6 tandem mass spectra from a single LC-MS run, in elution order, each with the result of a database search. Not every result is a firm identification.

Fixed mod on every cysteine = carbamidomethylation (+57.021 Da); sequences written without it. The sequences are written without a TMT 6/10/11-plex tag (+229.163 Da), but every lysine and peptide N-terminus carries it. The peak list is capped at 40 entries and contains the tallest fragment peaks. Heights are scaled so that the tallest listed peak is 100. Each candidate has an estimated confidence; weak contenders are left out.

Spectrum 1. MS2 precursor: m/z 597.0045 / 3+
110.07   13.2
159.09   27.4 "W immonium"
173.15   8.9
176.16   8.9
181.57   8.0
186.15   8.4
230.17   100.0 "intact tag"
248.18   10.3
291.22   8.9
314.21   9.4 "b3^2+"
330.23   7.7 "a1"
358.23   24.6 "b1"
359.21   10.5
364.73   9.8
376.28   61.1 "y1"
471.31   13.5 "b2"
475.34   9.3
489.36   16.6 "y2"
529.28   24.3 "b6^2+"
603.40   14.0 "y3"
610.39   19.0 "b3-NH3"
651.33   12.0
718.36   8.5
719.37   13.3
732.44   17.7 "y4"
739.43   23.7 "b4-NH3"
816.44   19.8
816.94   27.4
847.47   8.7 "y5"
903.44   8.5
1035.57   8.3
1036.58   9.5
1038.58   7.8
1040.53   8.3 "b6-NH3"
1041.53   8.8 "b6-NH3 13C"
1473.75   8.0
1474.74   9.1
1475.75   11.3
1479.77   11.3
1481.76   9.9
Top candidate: QLREWDENLK
Posterior probability: 99%
Modifications: only the fixed ones
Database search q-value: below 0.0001
Neutral mass: 1787.992 Da

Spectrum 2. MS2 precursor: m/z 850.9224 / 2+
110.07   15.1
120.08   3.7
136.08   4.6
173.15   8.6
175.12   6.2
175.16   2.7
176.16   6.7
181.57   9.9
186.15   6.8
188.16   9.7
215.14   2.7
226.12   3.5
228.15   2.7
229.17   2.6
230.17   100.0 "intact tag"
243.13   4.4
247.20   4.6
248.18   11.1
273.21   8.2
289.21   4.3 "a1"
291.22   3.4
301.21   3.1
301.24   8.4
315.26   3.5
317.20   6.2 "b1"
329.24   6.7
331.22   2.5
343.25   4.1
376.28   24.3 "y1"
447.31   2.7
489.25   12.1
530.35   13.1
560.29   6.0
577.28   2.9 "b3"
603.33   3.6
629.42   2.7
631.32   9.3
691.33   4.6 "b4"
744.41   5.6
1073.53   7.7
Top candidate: SMENIM(+15.99)EMNK
Posterior probability: 60%
Other candidates: SMENIMEM(+15.99)NK 30%
Neutral mass: 1699.830 Da

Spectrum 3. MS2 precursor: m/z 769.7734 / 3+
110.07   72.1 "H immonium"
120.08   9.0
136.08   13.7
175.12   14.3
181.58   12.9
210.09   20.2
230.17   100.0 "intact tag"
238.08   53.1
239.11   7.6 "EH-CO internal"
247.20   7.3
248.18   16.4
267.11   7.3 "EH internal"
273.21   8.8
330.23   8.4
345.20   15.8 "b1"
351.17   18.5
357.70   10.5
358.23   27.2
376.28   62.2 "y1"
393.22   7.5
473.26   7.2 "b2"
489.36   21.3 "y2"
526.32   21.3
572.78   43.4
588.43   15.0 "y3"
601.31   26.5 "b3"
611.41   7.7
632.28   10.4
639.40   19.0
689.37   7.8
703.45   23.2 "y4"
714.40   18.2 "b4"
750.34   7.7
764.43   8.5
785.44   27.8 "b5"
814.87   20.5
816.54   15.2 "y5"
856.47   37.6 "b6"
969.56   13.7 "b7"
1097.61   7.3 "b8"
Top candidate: DQQLAALQQEHLDVIK
Posterior probability: 99%
Modifications: only the fixed ones
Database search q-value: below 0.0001
Neutral mass: 2306.298 Da

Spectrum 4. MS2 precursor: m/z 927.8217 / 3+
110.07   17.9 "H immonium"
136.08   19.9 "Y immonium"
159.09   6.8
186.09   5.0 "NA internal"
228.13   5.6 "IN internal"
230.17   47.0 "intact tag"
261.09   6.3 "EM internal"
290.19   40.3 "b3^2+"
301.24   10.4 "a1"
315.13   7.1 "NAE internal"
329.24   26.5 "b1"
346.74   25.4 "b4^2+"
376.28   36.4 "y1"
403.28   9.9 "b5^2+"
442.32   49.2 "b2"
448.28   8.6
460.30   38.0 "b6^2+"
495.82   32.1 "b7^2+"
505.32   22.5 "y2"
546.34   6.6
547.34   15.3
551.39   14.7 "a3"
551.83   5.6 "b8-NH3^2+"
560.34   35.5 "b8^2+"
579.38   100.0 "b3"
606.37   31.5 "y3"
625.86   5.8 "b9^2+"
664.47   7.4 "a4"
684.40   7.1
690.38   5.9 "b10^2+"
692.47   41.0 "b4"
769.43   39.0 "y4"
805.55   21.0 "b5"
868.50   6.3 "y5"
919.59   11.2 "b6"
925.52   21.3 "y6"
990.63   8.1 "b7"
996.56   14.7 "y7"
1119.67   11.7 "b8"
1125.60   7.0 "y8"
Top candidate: VIHIINAEMENYEAGVYTEK
Posterior probability: 99%
Modifications: only the fixed ones
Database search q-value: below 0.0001
Neutral mass: 2780.443 Da

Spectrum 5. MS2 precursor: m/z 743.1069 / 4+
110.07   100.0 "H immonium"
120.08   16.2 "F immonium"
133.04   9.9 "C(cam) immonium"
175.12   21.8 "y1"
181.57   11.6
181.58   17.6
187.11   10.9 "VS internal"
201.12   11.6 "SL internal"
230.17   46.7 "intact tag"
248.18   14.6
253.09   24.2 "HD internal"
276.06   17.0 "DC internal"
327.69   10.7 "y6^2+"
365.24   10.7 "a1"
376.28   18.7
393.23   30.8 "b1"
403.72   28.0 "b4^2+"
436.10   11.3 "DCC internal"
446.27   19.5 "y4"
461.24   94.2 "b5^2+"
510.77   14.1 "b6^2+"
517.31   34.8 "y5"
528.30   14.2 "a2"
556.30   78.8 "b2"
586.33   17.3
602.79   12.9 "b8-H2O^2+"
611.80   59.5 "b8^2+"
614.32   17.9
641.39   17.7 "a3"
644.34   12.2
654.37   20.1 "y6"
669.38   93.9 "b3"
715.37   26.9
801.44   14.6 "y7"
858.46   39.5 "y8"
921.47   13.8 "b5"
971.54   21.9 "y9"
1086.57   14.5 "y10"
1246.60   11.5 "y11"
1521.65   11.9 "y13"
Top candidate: YYIHDVSDLIDCCDLGFHASLAR
Posterior probability: 99%
Modifications: only the fixed ones
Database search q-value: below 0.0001
Neutral mass: 2968.398 Da

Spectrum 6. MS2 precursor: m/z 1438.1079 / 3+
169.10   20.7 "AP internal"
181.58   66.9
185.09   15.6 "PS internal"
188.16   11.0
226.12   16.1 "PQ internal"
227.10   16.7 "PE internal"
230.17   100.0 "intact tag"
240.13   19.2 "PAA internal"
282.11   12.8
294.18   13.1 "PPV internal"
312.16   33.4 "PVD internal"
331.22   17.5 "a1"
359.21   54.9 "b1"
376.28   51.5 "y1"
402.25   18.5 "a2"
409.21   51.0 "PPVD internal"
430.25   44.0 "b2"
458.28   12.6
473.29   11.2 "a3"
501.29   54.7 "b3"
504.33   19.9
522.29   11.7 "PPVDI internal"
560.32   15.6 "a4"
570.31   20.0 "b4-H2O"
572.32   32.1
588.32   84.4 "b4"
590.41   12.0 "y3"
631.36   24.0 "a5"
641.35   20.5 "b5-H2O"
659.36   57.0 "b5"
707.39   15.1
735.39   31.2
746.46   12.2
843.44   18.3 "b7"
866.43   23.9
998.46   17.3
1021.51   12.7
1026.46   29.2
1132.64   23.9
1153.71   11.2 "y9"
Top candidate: EAASAPSPAAPEPPVDIEVQDLEEFALRPAPQGITIK
Posterior probability: 90%
Modifications: only the fixed ones
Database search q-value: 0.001
Neutral mass: 4311.302 Da

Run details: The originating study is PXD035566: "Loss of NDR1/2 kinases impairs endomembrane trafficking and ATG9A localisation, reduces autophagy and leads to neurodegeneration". Derived from Mus musculus. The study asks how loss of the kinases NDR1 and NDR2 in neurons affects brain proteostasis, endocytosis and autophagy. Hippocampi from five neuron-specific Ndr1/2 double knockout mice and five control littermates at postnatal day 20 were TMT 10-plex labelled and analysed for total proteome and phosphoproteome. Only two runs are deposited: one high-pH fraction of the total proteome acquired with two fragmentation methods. Recorded for this sample: strain: C57BL/6J background; material: hippocampus; time: postnatal day 20; extract: total proteome (phospho-enrichment flow-through), high-pH reversed-phase fraction; tmt mix: 5 control and 5 Ndr1/2 double knockout hippocampi; fraction: high-pH fraction 4. Enzyme used for proteolysis: trypsin. The instrument was Orbitrap Eclipse, and the fragmentation method was HCD.